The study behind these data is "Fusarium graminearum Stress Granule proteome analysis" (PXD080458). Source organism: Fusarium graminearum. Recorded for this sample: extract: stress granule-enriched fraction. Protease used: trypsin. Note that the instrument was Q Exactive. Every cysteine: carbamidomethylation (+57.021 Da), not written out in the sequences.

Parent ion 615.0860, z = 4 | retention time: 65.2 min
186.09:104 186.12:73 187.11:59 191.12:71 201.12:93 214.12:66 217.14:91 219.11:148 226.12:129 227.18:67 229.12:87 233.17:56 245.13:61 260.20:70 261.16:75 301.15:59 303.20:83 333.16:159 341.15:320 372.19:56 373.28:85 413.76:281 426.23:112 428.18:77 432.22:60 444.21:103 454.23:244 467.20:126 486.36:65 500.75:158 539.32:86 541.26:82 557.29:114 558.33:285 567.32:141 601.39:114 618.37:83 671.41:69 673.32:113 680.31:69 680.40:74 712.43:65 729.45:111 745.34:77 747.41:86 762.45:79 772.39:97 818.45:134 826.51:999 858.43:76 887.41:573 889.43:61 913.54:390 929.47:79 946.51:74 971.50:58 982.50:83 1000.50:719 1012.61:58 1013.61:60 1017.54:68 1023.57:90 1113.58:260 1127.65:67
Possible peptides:
#1 AAGDKTEVDLIFANVSPQDILLK (almost certain, 99%)
Modified residues: none
Formula: C110H181N27O36
Calculated mass: 2456.3163 Da
Error: -0.6 ppm
Explained intensity: 75%
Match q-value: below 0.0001
From protein: NADH-cytochrome b5 reductase (FUG_LOCUS245042, A0A2H3FXS3)
Residues: 204-226
Species: Gibberella zeae
Ions assigned:
826.51	y7
1000.50	b10
887.41	b9
913.54	y8
341.15	internal-PQD
413.76	y7^2+
1113.58	b11
454.23	internal-PQDI
333.16	internal-FAN
500.75	b10^2+
219.11	internal-FA
567.32	internal-PQDIL
226.12	internal-PQ
557.29	b11^2+
601.39	y5
673.32	b7
729.45	y6
186.09	internal-AN
444.21	b9^2+
772.39	b8
201.12	internal-EV-CO
229.12	internal-EV
373.28	y3
428.18	internal-SPQD
261.16	internal-IF
680.40	internal-PQDILL
186.12	internal-NV-CO
191.12	internal-FA-CO
260.20	y2
227.18	internal-LI
214.12	internal-NV
486.36	y4
712.43	y6-NH3
432.22	internal-FANV
1013.61	y9 isotope
301.15	internal-GDK
187.11	internal-VS
1012.61	y9
233.17	internal-IF-CO
372.19	internal-AGDK